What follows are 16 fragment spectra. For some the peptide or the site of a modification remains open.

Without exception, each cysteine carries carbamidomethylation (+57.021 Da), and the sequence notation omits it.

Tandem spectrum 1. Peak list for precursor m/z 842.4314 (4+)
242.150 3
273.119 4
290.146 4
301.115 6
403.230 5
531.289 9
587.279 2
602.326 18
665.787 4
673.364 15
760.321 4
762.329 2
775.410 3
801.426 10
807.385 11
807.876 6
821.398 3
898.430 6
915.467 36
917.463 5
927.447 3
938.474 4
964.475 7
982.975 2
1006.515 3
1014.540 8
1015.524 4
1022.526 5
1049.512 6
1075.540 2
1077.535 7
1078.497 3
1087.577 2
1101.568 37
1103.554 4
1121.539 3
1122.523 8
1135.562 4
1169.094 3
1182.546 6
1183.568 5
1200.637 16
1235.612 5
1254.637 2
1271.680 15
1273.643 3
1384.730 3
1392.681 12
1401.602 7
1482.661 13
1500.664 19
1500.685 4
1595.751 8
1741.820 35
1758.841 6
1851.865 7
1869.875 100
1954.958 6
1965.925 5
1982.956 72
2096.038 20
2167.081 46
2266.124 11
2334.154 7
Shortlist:
1) EVSADRYEQHDAVLQQLLAVSVNQAAQLDR - very high
Matched peaks: b16 1869.875, b17 1982.956, b19 2167.081, y10 1101.568, y8 915.467, b15 1741.820, b18 2096.038, b13 1500.664, y5 602.326, y11 1200.637, y6 673.364, y12 1271.680, b13-H2O 1482.661, b20 2266.124, b14++ 807.385, y7 801.426, y4 531.289, b14-H2O 1595.751, y9 1014.540, b16-H2O 1851.865, b12 1401.602, a17 1954.958, y8-NH3 898.430, y3 403.230, b17-NH3 1965.925, y2-NH3 273.119, y2 290.146, b11++ 665.787, LQ internal 242.150, b19-NH3++ 1075.540, b17-H2O++ 982.975, y12-NH3 1254.637

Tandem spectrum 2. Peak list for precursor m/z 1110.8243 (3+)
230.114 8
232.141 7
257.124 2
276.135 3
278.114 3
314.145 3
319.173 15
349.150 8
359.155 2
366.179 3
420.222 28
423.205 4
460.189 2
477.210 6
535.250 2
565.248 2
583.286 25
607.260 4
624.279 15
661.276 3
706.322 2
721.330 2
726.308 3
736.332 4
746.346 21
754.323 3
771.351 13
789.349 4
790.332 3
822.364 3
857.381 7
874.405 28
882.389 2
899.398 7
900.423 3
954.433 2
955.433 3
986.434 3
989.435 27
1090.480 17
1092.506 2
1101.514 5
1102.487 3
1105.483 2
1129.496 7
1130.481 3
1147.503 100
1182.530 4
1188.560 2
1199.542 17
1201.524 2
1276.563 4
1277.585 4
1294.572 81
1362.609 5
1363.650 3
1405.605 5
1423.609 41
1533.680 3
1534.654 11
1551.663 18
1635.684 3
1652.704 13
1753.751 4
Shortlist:
1) YGQQFFQSGGVYNTTTQEFGTDQYYTSGR - very high
Matched peaks: y10 1147.503, y11 1294.572, y12 1423.609, y7 874.405, y4 420.222, y8 989.435, y5 583.286, y6 746.346, y13 1551.663, y9 1090.480, b11 1199.542, b5 624.279, y3 319.173, b6 771.351, y14 1652.704, y13-NH3 1534.654, b3 349.150, TQ internal 230.114, y2 232.141, y7-NH3 857.381, b7 899.398, y10-H2O 1129.496, b4 477.210, y12-H2O 1405.605, b12 1362.609, y11-H2O 1276.563, QFF internal 423.205, y15 1753.751, b5-NH3 607.260, b11-NH3 1182.530, y10-NH3 1130.481, YN internal 278.114, b8 986.434, y13-H2O 1533.680, y14-NH3 1635.684, b6-NH3 754.323, QF internal 276.135, GQQ internal 314.145, QQ internal 257.124, TQE internal 359.155, b4-NH3 460.189, y10-H2O++ 565.248, b7-NH3 882.389

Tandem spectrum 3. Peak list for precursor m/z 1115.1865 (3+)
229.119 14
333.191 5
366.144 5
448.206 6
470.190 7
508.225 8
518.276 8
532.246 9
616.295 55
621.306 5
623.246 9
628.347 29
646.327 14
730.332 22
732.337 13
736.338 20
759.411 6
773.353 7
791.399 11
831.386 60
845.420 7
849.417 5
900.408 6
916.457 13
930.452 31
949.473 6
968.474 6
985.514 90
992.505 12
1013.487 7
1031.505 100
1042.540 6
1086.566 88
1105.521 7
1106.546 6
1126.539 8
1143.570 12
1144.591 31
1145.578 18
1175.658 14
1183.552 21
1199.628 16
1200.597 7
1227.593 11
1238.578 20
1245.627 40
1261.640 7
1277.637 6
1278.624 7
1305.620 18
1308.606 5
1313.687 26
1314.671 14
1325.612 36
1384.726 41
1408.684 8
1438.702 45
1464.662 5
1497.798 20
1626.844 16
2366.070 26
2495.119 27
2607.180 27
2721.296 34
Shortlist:
1) DLSCFIIEGAEREDEGNYTITVTNPAGEDK - high
Matched peaks: y10 1031.505, y8 831.386, y6 616.295, y12 1245.627, y25 2721.296, y11 1144.591, y9 930.452, y23 2495.119, y22 2366.070, y7 730.332, y22++ 1183.552, b6 736.338, b2 229.119, b5 623.246, LSCF internal 508.225, y13 1408.684, PAGED internal 470.190, y10-H2O 1013.487, y4 448.206, b7 849.417

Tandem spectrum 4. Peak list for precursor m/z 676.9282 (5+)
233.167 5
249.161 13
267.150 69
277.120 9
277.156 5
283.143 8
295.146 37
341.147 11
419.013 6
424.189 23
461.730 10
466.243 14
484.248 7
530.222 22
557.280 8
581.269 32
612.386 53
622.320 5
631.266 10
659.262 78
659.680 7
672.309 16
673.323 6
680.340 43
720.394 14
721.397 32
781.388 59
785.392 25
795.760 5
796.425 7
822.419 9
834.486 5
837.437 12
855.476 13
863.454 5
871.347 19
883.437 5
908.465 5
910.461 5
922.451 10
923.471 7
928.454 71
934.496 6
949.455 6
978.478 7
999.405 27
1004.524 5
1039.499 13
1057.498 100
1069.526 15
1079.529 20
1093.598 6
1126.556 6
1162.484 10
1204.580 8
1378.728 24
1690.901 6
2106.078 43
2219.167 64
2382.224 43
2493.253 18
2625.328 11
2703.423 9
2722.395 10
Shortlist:
1) RDEEEPDQYLELVDRDPLVFHLDSASHR - very high
Matched peaks: b5 659.262, y19 2219.167, y20 2382.224, y18 2106.078, b8 999.405, y7 785.392, y12 1378.728, b4 530.222, b7 871.347, y21-NH3 2493.253, y6 672.309, y9 1069.526, YL-CO internal 249.161, y21+++ 837.437, PDQ internal 341.147, y22 2625.328, y23 2722.395, y8 922.451, a5 631.266, y8++ 461.730, y5 557.280, y17+++ 659.680, y16-H2O++ 923.471, p-H2O^5 673.323, YL internal 277.156

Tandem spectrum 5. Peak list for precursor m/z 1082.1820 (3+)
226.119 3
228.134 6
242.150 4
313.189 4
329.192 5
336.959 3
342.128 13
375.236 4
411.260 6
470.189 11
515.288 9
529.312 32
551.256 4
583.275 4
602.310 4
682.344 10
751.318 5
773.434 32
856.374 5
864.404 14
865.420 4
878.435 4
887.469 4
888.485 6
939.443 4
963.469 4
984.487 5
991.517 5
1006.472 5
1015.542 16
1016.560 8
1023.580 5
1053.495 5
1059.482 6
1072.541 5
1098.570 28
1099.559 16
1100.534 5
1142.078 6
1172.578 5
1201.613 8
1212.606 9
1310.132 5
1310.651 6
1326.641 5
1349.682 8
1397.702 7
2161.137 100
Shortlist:
1) QGIPDEQIVVMMYDDIANNPNNPFPGSIR - high
Matched peaks: y7 773.434, y5 529.312, y10 1098.570, b8-NH3 864.404, PDE internal 342.128, PDEQ internal 470.189, PDEQIV internal 682.344, y11 1212.606, y13 1397.702, y12 1326.641, b7-NH3 751.318, y9-NH3 984.487, PDEQI internal 583.275, y8 887.469, b9-NH3 963.469, y3 375.236

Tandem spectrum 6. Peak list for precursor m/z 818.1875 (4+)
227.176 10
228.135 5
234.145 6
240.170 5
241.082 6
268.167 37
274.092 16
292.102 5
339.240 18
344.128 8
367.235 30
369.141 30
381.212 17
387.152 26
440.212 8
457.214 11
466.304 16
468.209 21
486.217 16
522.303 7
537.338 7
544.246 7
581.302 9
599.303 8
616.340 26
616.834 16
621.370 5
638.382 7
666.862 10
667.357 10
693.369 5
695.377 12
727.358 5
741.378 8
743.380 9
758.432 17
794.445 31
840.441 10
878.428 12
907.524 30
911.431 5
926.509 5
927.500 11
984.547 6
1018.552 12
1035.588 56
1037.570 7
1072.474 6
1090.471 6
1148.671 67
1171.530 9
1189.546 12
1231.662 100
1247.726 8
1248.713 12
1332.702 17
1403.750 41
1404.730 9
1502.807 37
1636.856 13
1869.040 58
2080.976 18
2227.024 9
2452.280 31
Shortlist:
1) EMTISPDSTQVLVPGLVVATPYNVHVYALR - high
Matched peaks: y10 1231.662, y17 1869.040, y12 1403.750, PGL internal 268.167, y13 1502.807, LVPG internal 367.235, y10++ 616.340, SPDS internal 387.152, y6 758.432, y11 1332.702, PGLVV internal 466.304, y23++ 1248.713, b11 1189.546, b4-H2O 457.214, y11++ 666.862, b11-H2O 1171.530, b3-H2O 344.128, y4 522.303, PGLVVA internal 537.338, b5-H2O 544.246, b10 1090.471, y18++ 984.547, b10-H2O 1072.474, y5 621.370, y12-H2O++ 693.369, y17-NH3++ 926.509

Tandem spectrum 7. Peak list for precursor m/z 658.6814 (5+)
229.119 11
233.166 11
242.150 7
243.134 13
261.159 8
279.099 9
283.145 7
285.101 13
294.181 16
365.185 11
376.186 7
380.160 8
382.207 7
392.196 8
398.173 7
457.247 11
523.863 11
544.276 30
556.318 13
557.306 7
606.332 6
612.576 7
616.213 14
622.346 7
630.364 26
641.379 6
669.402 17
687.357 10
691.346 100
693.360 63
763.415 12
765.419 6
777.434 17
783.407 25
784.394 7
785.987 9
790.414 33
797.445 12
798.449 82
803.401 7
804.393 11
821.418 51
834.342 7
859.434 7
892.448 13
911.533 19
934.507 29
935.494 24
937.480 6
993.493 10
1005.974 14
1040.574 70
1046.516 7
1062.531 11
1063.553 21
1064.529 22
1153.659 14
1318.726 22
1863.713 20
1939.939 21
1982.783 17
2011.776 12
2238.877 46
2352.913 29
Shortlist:
1) M[Oxidation]HSEDSPDHHDHQFFFLDNM[Oxidation]VFSYFK - high
Matched peaks: y5 691.346, b18 2238.877, y6 790.414, y4 544.276, b19 2352.913, b15 1863.713, y2 294.181, b2 285.101, b13+++ 523.863, y3 457.247, FSY-H2O internal 380.160, FSY internal 398.173, FLD internal 376.186

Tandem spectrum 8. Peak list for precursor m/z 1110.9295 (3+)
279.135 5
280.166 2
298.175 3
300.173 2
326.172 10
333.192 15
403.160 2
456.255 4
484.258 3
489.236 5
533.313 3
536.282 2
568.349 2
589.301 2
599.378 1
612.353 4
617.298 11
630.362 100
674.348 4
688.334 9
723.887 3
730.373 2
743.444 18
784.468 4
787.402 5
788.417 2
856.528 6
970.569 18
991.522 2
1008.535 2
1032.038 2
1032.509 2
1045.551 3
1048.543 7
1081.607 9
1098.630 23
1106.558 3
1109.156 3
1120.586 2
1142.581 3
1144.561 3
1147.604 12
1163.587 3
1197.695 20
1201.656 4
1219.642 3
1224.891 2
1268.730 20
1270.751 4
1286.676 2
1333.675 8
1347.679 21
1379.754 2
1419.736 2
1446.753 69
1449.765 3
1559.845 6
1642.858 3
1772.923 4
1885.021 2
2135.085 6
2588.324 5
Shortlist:
1) LGLGDDINLHVAEVPVEYQAVQNLLPSLWK - very high
Matched peaks: y5 630.362, b14 1446.753, y9 1098.630, b13 1347.679, y11 1268.730, y10 1197.695, y8 970.569, y6 743.444, y2 333.192, b11 1147.604, EVP internal 326.172, y9-NH3 1081.607, b10 1048.543, y7 856.528, y13 1559.845, PVEY internal 489.236, b24 2588.324, y5-H2O 612.353, b13++ 674.348, y21-H2O++ 1201.656, y4 533.313, PSLW internal 484.258, LPS internal 298.175, b14++ 723.887, b16 1642.858, y16 1885.021, y12-NH3 1379.754, b19++ 1032.038, LPS-H2O internal 280.166, LW internal 300.173

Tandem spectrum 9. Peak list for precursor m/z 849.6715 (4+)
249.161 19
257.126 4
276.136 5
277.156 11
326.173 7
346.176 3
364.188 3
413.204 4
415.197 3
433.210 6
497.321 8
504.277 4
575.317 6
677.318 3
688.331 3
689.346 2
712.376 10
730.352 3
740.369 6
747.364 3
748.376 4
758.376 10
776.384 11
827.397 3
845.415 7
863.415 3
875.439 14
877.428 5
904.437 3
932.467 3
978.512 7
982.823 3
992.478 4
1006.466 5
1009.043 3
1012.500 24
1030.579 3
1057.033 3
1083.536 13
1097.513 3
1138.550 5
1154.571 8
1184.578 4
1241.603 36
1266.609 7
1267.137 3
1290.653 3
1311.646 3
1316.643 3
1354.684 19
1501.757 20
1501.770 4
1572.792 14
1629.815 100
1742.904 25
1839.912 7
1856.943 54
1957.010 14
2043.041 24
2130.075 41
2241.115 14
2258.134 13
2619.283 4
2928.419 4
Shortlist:
1) LYSSPEVSFQQSSVNLGAFISAAHYHASIER - very high
Matched peaks: y15 1629.815, y17 1856.943, y20 2130.075, y11 1241.603, y16 1742.904, y8 1012.500, y19 2043.041, y13 1501.757, a2 249.161, y12 1354.684, y14 1572.792, y7 875.439, y21-NH3 2241.115, y9 1083.536, y21 2258.134, b7 776.384, b2 277.156, y6 712.376, b7-H2O 758.376, y10 1154.571, p-NH3++++ 845.415, b11 1266.609, y18++ 978.512, y17-NH3 1839.912, PEV internal 326.173, y5 575.317, b4-H2O 433.210, b10 1138.550, FQ internal 276.136, y4 504.277, y27-NH3 2928.419, b9-H2O 992.478, QQ internal 257.126, SPEV internal 413.204, PEVSFQ internal 688.331, b3 364.188, b8 863.415, b6 677.318, y20-NH3++ 1057.033, b3-H2O 346.176, y23++ 1267.137

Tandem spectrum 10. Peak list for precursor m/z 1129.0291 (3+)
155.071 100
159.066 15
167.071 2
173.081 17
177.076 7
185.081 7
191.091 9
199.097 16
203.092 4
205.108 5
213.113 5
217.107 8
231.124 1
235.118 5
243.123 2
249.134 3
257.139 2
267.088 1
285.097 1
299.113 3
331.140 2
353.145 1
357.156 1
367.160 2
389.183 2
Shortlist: none found

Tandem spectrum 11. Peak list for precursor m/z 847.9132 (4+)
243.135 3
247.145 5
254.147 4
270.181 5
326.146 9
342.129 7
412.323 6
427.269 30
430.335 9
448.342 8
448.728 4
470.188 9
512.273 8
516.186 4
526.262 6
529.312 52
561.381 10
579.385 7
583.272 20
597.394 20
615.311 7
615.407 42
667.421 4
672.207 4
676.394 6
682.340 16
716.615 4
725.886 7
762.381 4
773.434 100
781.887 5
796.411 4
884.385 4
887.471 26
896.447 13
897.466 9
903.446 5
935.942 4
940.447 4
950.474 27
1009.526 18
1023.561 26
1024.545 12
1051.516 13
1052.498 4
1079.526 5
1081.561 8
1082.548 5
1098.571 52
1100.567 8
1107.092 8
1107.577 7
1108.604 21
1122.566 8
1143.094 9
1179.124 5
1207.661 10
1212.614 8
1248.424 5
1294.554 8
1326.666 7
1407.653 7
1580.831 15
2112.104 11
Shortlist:
1) KQGIPDEQIVVM[Oxidation]MYDDIANNPNNPFPGSIR - low
2) KQGIPDEQIVVMM[Oxidation]YDDIANNPNNPFPGSIR - low
Localization is not certain.
Matched peaks for the first candidate: y7 773.434, y10 1098.571, y5 529.312, b4 427.269, y8 887.471, b10 1108.604, PDEQI internal 583.272, b9 1009.526, PDEQIV internal 682.340, b8 896.447, b11 1207.661, PDEQ internal 470.188, NNP internal 326.146, y10-NH3 1081.561, y11 1212.614, y5-NH3 512.273, y12 1326.666, PDE internal 342.129, b5-NH3++ 254.147, b8++ 448.728

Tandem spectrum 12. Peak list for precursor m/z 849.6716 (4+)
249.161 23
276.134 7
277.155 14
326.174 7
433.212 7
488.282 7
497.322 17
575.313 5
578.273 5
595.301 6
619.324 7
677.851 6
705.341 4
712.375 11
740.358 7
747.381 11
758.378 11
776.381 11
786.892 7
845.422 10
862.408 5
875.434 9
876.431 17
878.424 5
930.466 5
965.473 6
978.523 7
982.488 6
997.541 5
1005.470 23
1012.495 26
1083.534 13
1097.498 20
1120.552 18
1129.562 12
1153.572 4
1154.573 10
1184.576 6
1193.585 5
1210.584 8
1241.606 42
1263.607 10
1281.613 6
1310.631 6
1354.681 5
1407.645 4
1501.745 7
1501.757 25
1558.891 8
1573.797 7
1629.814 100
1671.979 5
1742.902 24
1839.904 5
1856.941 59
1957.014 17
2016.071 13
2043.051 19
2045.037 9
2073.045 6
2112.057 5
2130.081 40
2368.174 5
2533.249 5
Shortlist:
1) LYSSPEVSFQQSSVNLGAFISAAHYHASIER - very high
Matched peaks: y15 1629.814, y17 1856.941, y11 1241.606, y20 2130.081, y8 1012.495, y13 1501.757, y16 1742.902, a2 249.161, y19 2043.051, b2 277.155, y9 1083.534, y21++ 1129.562, y6 712.375, b7-H2O 758.378, b7 776.381, y10 1154.573, p-NH3++++ 845.422, y7 875.434, y18++ 978.523, PEV internal 326.174, b4-H2O 433.212, FQ internal 276.134, y14++ 786.892, y27+++ 982.488, y12++ 677.851, y24++ 1310.631, y22-H2O++ 1184.576, y23 2533.249, y5 575.313, y12 1354.681, y22-H2O 2368.174, y20-H2O 2112.057, y17-NH3 1839.904, y22++ 1193.585

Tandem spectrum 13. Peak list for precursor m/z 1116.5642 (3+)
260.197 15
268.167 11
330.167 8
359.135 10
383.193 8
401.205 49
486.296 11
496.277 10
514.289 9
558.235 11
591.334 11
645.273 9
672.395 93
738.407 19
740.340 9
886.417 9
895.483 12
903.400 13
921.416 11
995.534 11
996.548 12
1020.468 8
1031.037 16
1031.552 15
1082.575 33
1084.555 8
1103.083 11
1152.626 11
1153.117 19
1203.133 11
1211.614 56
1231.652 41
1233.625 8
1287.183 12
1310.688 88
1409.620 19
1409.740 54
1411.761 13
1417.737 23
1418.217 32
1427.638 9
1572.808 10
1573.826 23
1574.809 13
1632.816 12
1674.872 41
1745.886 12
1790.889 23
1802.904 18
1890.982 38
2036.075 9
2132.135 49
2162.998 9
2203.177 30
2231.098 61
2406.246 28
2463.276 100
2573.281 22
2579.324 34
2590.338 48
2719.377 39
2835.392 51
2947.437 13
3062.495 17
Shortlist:
1) ATLDIDEQGTTAAAVTGVEIRPTSYDPLSDLK - very high
Matched peaks: y6 672.395, y20 2132.135, b4 401.205, y25 2590.338, y24++ 1231.652, y26 2719.377, y17 1890.982, y21 2203.177, y25-NH3 2573.281, y29 3062.495, y19++ 1031.037, y2 260.197, y25-NH3++ 1287.183, y16++ 895.483, b3-H2O 268.167, a5 486.296, y18++ 995.534, y22++ 1152.626, y23++ 1203.133, b5-H2O 496.277, b7-H2O 740.340, b8 886.417, b5 514.289, b4-H2O 383.193, TLD internal 330.167

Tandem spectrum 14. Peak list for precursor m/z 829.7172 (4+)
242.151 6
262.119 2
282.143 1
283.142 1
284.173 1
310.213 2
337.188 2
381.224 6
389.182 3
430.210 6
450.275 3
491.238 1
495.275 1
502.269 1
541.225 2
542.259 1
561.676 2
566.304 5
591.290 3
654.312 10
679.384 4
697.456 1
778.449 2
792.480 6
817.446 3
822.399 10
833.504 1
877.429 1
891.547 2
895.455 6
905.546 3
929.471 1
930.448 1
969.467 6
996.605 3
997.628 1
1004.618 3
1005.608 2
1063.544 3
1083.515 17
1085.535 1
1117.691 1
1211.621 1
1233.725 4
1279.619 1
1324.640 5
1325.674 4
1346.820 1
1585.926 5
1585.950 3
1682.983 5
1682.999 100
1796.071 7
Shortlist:
1) LQPPSGSDLPAFNPVLPPAAITQVLLLANPHK - very high
Matched peaks: y16 1682.999, y17 1796.071, y3 381.224, b2 242.151, y7 792.480, b9 895.455, PAFN internal 430.210, y5 566.304, b13 1324.640, y6 679.384, y11 1233.725, y15 1585.950, b11 1063.544, y8 905.546, y9 1004.618, PPAAI internal 450.275, y19++ 996.605, FN internal 262.119, PPSGSD internal 541.225, PVL internal 310.213, PPAA internal 337.188, y16+++ 561.676, y4 495.275, y12 1346.820, y16-NH3++ 833.504, b9-H2O 877.429, ANP internal 283.142, PPS internal 282.143, y2 284.173

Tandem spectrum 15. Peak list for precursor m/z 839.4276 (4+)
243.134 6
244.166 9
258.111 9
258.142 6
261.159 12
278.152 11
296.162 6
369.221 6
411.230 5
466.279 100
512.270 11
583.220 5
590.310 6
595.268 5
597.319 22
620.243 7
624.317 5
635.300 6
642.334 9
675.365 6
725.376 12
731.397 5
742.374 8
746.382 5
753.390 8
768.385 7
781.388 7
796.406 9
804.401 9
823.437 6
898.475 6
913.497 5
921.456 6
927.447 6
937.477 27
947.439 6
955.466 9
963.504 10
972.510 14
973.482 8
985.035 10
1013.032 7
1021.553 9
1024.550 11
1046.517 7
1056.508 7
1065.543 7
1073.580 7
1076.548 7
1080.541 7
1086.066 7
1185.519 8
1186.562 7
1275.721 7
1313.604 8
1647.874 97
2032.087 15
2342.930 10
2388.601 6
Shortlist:
1) DEKPPERPPLVEFLPPTVQEEMAQMPPPR - high
Matched peaks: y4 466.279, b14 1647.874, y5 597.319, FL internal 261.159, y6 725.376, b13+++ 512.270, PPT-H2O internal 278.152, b17-NH3++ 963.504, QE internal 258.111, y7 796.406, b18++ 1021.553, y11 1313.604, y10 1185.519, b18-NH3++ 1013.032, y9 1056.508, y28+++ 1080.541, b9 1046.517, y3 369.221, y8 927.447, EK internal 258.142, PPT internal 296.162, y26++++ 746.382

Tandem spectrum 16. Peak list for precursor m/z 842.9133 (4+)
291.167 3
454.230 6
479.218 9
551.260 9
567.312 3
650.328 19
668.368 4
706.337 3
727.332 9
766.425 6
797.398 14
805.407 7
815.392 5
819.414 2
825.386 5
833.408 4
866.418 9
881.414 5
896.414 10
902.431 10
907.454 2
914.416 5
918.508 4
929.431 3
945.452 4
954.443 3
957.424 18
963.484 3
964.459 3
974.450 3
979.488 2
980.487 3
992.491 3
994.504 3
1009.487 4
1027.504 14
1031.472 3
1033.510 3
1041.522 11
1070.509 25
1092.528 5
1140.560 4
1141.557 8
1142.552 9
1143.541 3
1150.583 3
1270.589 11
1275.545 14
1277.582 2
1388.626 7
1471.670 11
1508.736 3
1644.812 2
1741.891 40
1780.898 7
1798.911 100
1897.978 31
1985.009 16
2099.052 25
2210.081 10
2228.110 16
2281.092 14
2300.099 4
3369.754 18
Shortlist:
1) DNLHAVFCLAENSVGPAATRPDDIHTLYSGK - very high
Matched peaks: y17 1798.911, y16 1741.891, y18 1897.978, y20 2099.052, b9 1070.509, b6 650.328, b8 957.424, y21 2228.110, y19 1985.009, b7 797.398, y22-H2O 2281.092, b13 1471.670, b11 1270.589, y20-NH3++ 1041.522, y21-H2O 2210.081, b8++ 479.218, b10 13C 1142.552, b5 551.260, b13-H2O++ 727.332, b10 1141.557, y17-H2O 1780.898, y4 454.230, y8 918.508, y6 668.368, y28+++ 1009.487, y3 291.167, y5 567.312, a8 929.431, y15 1644.812

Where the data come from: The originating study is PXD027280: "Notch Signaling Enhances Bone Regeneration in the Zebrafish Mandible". The sample analysed here came from Danio rerio. The study asks how Notch signaling affects bone regeneration after mandibular injury in zebrafish, using pharmacological Notch inhibition and conditional transgenic Notch stimulation. Proteomics of the regenerating mandible tissue was used to examine how Notch shapes the metabolic landscape of the callus. Homogenized mandible tissue protein (200 µg) digested by FASP with LysC and trypsin, C18 desalted; nanoUPLC 180 min reversed-phase gradient on Q Exactive HF, positive ESI, Top15 data-dependent HCD. Digestion of the proteins employed trypsin. These spectra were measured on Q Exactive HF. Peaks come from MaxQuant's processed lists, in which most multiply charged fragments are given as 1+.